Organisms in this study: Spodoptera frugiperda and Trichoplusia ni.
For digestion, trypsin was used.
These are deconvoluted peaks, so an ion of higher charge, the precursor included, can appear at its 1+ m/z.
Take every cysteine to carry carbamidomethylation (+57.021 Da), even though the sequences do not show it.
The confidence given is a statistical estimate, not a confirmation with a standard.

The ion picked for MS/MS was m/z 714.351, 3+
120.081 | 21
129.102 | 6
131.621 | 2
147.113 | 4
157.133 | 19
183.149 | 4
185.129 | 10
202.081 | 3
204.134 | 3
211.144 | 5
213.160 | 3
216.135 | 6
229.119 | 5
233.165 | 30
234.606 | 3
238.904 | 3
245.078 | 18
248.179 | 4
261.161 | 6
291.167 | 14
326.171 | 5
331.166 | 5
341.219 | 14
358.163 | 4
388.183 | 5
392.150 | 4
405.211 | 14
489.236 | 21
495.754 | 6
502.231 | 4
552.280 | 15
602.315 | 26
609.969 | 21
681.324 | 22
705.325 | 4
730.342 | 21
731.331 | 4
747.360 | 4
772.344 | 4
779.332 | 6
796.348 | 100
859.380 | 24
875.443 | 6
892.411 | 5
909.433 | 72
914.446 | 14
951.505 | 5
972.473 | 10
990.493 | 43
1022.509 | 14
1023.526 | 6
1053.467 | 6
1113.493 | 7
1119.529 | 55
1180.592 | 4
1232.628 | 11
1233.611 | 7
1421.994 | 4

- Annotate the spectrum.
  120.081 immonium F, 129.102 y1-H2O, 147.113 y1, 202.081 int. NS, 204.134 y2, 216.135 int. SK, 229.119 int. LD, 233.165 a2, 245.078 int. DE, 261.161 b2, 291.167 y3, 358.163 int. LDE, 388.183 y4-NH3, 405.211 y4, 495.754 b10++, 552.280 y5, 681.324 y6, 747.360 y14++, 779.332 y7-NH3, 796.348 y7, 892.411 y8-NH3, 909.433 y8, 972.473 b10-H2O, 990.493 b10, 1022.509 y9, 1119.529 b11, 1232.628 b12

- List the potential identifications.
  FISKGDGGLDELIDEFNSGK
Est. probability: 99%